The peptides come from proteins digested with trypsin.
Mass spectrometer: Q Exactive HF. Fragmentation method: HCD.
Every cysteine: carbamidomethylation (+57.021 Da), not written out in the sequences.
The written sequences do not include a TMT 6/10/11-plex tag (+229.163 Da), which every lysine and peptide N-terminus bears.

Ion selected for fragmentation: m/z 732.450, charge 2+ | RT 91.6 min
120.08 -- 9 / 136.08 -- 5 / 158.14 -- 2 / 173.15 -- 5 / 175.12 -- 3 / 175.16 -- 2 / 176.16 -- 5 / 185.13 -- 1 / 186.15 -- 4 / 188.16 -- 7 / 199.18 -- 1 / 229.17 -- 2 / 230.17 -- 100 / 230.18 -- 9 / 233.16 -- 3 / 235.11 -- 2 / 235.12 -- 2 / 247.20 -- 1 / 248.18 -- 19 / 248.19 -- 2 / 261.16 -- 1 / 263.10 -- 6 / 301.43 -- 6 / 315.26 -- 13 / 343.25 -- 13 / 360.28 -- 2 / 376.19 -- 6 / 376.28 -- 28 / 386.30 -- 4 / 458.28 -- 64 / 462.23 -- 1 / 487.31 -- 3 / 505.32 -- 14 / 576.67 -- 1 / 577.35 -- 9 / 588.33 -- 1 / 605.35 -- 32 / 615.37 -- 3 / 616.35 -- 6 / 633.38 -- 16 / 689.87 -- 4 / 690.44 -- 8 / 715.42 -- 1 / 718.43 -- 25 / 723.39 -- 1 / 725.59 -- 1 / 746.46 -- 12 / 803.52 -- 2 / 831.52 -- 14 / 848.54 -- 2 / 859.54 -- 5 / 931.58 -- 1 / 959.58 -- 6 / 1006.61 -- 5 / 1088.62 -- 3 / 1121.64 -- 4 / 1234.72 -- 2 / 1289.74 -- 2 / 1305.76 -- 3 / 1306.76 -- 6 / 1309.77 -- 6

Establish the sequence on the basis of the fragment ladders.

Neutral mass 1462.885 Da (precursor m/z 732.450, 2+).

y ions read from the C-terminal end; the starting point is water plus a proton (19.018):
y1 376.28: +357.26 = K(+229.16)
y2 505.32: +129.04 = E
y3 633.38: +128.06 = Q
y4 746.46: +113.08 = L/I
y5 859.54: +113.08 = L/I
y6 1006.61: +147.07 = F
y7 1121.64: +115.03 = D
Difference between MH+ and the last y ion: 342.25 = L/I with the terminal +229.16

b series, reading in from the N-terminus, initial value a proton (1.007):
b1 343.25: +342.24 = L/I with the terminal +229.16
b2 458.28: +115.03 = D
b3 605.35: +147.07 = F
b4 718.43: +113.08 = L/I
b5 831.52: +113.09 = L/I
b6 959.58: +128.06 = Q
b7 1088.62: +129.04 = E
Gap from the last b ion to MH+ - H2O: 357.26 = K(+229.16)

Peptide: LDFLLQEK | calculated mass: 1462.880 Da. Note that the steps do not separate L from I.

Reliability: 99%
Annotation:
imm(F) 120.08
intact tag 230.17
internal FL-CO 233.16
internal DF-CO 235.11
internal FL 261.16
internal DF 263.10
a1 315.26
b1 343.25
internal DFL 376.19
y1 376.28
b2 458.28
y2-H2O 487.31
y2 505.32
a3 577.35
b3 605.35
y3-H2O 615.37
y3-NH3 616.35
y3 633.38
a4 690.44
b4 718.43
y4 746.46
a5 803.52
b5 831.52
y5 859.54
a6 931.58
b6 959.58
y6 1006.61
b7 1088.62
y7 1121.64